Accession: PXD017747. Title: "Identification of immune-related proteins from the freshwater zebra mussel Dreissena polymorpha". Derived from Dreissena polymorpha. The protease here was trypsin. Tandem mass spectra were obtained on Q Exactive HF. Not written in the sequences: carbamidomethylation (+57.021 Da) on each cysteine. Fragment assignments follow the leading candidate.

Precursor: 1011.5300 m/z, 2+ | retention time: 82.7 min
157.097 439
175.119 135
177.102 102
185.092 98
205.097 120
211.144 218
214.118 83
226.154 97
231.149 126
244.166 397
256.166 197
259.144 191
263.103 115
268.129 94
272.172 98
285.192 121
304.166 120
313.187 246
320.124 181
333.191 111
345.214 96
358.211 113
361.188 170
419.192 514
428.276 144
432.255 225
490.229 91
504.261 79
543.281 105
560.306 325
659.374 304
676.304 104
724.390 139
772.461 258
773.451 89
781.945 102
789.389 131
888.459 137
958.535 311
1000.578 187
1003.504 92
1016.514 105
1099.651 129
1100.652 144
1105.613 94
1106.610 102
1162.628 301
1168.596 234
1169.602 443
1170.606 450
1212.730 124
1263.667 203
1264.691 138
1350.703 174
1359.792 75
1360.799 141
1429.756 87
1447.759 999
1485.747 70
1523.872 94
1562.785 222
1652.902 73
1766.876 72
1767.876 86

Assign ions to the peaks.
157.097 b2 | 177.102 int GF-CO | 185.092 int PS | 205.097 int GF | 226.154 y2-H2O | 244.166 y2 | 256.166 b3 | 263.103 int FD | 285.192 a4 | 304.166 int VGF | 313.187 b4 | 320.124 int GFD | 345.214 y3 | 419.192 int VGFD | 490.229 int PSTGF | 504.261 int GFWL | 543.281 y5-NH3 | 560.306 y5 | 659.374 y6 | 724.390 y13^2 | 772.461 y7 | 958.535 y8 | 1105.613 y9 | 1106.610 y9 M+1 | 1162.628 y10 | 1263.667 y11 | 1350.703 y12 | 1429.756 y13-H2O | 1447.759 y13 | 1562.785 y14 | 1766.876 y16 | 1767.876 y16 M+1

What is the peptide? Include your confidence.
GVVGFDPSTGFWLVQSTPK (fairly confident)